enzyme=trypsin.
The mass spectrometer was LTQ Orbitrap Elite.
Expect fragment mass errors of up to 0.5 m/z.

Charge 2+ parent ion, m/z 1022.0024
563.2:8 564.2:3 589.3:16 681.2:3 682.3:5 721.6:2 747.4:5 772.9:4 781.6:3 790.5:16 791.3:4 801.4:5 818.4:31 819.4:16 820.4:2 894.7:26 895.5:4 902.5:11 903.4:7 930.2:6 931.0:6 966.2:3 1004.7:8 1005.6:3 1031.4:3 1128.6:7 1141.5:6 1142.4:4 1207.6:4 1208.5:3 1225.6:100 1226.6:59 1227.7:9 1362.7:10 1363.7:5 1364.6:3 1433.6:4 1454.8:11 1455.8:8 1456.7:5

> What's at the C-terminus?
R, that is, arginine.

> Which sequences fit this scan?
LAAPEQAHPPEPTDSANAAR
Probability correct: 0.99
Competing matches: none close

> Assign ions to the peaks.
y12	1225.6
y12 isotope	1226.6
b8	818.4
y17 2+	894.7
a8	790.5
y6	589.3
b8 isotope	819.4
y9	902.5
b14	1454.8
y13	1362.7
b14 isotope	1455.8
y9 isotope	903.4
y11	1128.6
b11	1141.5
y18 2+	930.2
b8-NH3	801.4
y13 isotope	1363.7
b11 isotope	1142.4
y14	1433.6
y12-H2O	1207.6
y12-H2O isotope	1208.5
y10	1031.4
b7	681.2
y15 2+	781.6

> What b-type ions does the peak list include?
b7, b8, b11 and b14.